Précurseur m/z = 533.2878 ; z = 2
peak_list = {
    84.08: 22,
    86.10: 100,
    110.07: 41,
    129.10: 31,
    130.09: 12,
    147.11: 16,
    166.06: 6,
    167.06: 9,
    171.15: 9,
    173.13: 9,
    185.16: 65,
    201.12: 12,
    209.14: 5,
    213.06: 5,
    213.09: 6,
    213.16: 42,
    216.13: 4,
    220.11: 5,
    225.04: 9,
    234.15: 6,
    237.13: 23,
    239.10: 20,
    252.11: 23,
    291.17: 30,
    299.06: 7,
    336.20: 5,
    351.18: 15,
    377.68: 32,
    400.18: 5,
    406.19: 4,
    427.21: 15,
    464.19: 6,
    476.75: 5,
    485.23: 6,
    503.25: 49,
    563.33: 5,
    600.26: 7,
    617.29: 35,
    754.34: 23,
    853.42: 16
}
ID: IVVHNPDGSK (prob. 0.99)
Modified residues: none
Mass error: -0.4 ppm
Intensity explained: 87%
Bonds covered: 9 of 9
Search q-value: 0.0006
From protein: Superoxide dismutase copper/zinc binding domain-containing protein (DPMN_117744, A0A9D4JL19)
Fragment matches:
84.08,K-17 immonium
86.10,L/I immonium
110.07,H immonium
129.10,y1-18
130.09,y1-17
147.11,y1
185.16,a2
209.14,int. VH-28
213.09,int. PD
213.16,b2
216.13,y2-18
234.15,y2
237.13,int. VH
252.11,int. HN
291.17,y3
336.20,int. VVH
351.18,int. VHN
377.68,y7^2+
406.19,y4
427.21,y8^2+
464.19,int. HNPD
476.75,y9^2+
485.23,y5-18
503.25,y5
563.33,b5
600.26,y6-17
617.29,y6
754.34,y7
853.42,y8

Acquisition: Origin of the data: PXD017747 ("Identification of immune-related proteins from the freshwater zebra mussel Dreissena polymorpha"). Sample organism: Dreissena polymorpha. Digestion was done with trypsin. MS used: Q Exactive HF.